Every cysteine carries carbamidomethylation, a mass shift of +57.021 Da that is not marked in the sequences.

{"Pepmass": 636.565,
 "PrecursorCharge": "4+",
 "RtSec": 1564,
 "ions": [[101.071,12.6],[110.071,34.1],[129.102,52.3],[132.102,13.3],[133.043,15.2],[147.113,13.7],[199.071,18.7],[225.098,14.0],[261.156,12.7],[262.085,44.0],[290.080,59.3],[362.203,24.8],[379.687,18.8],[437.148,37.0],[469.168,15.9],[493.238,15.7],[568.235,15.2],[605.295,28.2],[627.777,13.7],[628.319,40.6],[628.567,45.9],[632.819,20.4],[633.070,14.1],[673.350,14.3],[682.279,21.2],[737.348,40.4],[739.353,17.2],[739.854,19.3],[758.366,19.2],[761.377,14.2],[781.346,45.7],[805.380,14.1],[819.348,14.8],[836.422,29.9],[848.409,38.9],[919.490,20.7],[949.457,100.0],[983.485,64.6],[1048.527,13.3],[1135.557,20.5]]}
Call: HSEDVNVKVSNAQSVTSERETNI
How sure: 99%
Alternatives: -
Calculated monoisotopic mass: 2542.2259 Da; Bond coverage: 12 of 22; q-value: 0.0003; Protein match: Monocarboxylate transporter 2 (SLC16A7, O60669); Position in protein: 456-478; Taxon: Homo sapiens; Observed mass: 2542.231 Da; Residues whose order the peaks leave open: H1-S2, E3-D4, K8-N11, A12-Q13, E18-N22
Fragment annotation: {"immonium Q": 101.071, "immonium H": 110.071, "y1": 132.102, "b2": 225.098, "b4": 469.168, "b5": 568.235, "b11^2": 605.295, "b6": 682.279, "b14-H2O^2": 739.353, "b14-H2O^2 iso1": 739.854, "y6": 761.377, "b7": 781.346, "y7": 848.409, "y8": 949.457, "y9": 1048.527, "y10": 1135.557}

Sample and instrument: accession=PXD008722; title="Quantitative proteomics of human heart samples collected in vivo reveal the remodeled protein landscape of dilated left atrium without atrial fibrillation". Species of origin: Homo sapiens. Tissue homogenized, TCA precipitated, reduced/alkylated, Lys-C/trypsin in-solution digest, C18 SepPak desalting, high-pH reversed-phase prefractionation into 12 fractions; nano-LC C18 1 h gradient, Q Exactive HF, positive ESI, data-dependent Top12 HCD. Recorded for this sample: material: right atrium biopsy; clinical group: mitral valve regurgitation; fraction: 6. The proteins were cleaved with trypsin. Dissociation method: HCD.